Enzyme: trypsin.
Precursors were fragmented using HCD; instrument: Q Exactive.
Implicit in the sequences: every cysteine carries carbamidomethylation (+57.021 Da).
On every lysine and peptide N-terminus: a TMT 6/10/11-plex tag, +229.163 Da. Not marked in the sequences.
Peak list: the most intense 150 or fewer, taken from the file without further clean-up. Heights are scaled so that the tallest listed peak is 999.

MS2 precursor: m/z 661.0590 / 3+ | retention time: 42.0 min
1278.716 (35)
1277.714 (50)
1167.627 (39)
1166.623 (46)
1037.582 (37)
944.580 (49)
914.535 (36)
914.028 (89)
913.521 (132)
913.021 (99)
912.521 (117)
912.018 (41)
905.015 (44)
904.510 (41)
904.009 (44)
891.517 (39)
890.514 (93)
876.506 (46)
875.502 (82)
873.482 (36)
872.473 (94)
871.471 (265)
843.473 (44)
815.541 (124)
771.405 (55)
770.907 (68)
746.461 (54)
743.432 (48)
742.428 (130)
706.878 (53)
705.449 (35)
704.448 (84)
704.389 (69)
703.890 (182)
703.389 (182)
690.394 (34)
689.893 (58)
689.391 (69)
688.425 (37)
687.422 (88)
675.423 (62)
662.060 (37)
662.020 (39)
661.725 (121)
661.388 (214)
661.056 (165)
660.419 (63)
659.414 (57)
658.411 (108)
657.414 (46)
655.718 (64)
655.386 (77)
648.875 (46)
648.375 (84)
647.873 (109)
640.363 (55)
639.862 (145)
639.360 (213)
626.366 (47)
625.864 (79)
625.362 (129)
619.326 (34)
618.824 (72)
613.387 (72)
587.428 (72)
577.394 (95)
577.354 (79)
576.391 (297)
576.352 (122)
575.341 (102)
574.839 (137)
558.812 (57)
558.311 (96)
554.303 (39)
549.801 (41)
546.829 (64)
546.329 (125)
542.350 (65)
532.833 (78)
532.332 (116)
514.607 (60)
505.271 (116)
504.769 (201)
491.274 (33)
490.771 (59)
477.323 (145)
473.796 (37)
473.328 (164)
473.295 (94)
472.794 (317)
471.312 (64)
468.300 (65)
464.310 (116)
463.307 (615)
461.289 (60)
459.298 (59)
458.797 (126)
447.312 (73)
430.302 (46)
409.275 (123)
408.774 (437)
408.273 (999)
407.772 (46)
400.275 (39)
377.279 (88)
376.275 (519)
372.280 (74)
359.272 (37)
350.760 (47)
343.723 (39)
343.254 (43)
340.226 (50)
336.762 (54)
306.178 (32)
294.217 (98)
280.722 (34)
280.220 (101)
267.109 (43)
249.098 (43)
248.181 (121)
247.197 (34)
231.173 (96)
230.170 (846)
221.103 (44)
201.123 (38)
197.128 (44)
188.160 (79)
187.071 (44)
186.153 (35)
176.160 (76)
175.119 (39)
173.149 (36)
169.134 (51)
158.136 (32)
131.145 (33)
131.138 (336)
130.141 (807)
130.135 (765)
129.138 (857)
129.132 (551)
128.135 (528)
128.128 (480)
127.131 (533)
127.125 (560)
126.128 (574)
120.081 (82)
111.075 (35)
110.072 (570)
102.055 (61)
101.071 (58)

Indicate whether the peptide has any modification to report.
None.

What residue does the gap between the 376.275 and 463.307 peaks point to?
Gap 87.032: serine (S), residue mass 87.032.

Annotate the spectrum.
376.275 y1 +K, 463.307 y2 +S, 576.391 y3 +L, 704.448 y4 +Q, 890.514 y6 +GE, 1037.582 y7 +F, 1166.623 y8 +E, 587.428 b1 +K, 294.217 b1++, 350.760 b2++ +L, 815.541 b3 +D, 408.273 b3++, 944.580 b4 +E, 472.794 b4++, 546.329 b5++ +F, 574.839 b6++ +G, 1277.714 b7 +E, 639.360 b7++, 703.389 b8++ +Q, 687.422 y4-NH3, 343.723 y4-H2O++, 655.386 precursor-NH3+++, 661.056 precursor+++, 187.071 int. GE, 201.123 int. LS, 101.071 Q immonium, 102.055 E immonium, 120.081 F immonium, 230.170 intact tag, 126.128 tag reporter, 127.125 tag reporter, 127.131 tag reporter, 128.128 tag reporter, 128.135 tag reporter, 129.132 tag reporter, 129.138 tag reporter, 130.135 tag reporter, 130.141 tag reporter, 131.138 tag reporter, 131.145 tag reporter, 231.173 intact tag 13C, 377.279 y1 13C, 408.774 b3++ 13C, 409.275 b3++ 13C2, 464.310 y2 13C, 473.295 b4++ 13C, 473.796 b4++ 13C2, 546.829 b5++ 13C, 575.341 b6++ 13C, 577.394 y3 13C, 639.862 b7++ 13C, 640.363 b7++ 13C2, 655.718 precursor-NH3+++ 13C, 661.388 precursor+++ 13C, 661.725 precursor+++ 13C2, 662.060 precursor+++ 13C3, 688.425 y4-NH3 13C, 703.890 b8++ 13C, 704.389 b8++ 13C2, 705.449 y4 13C, 891.517 y6 13C, 1167.627 y8 13C, 1278.716 b7 13C

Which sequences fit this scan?
KLDEFGEQLSK, 99%

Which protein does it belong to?
Sarcoplasmic/endoplasmic reticulum calcium ATPase 1 (Atp2a1, Q8R429), residues 252 to 262 (shared; other genes: 1).